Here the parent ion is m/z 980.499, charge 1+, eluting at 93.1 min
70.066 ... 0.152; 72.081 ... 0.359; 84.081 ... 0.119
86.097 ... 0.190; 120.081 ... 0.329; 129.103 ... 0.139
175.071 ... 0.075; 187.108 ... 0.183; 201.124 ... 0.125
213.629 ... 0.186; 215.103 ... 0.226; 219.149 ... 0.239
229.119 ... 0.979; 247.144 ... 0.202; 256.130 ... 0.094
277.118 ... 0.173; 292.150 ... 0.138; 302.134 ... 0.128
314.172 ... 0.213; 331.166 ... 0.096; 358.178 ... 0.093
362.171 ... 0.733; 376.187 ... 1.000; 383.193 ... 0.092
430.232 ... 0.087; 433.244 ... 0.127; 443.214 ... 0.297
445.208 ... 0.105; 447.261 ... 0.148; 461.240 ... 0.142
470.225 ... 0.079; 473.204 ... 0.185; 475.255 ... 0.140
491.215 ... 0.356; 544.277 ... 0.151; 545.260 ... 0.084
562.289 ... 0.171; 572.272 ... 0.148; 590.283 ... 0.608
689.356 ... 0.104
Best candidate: VEFVDVSSV, probability 0.99
Modifications: none | Formula: C44H69N9O16 | Intensity explained: 75% | Bonds covered: 5 of 8 | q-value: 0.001 | Protein: RNA-binding protein 39 (RBM39, Q14498) | Location: 199-207 | Measured neutral mass: 979.492 Da
Fragment assignments:
72.081,immonium V
120.081,immonium F
175.071,int SS
187.108,y2-H2O
201.124,a2
215.103,int VD
219.149,int FV-CO
229.119,b2
247.144,int FV
277.118,int EF
292.150,y3
302.134,int DVS
314.172,int VDV
362.171,int FVD
376.187,b3
447.261,a4
461.240,int FVDV
475.255,b4
491.215,int EFVD
562.289,a5
572.272,b5-H2O
590.283,b5
689.356,b6

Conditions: The sample derives from Homo sapiens. No protease digestion was performed before the peptides were measured. Precursors were fragmented using HCD; instrument: Q Exactive HF.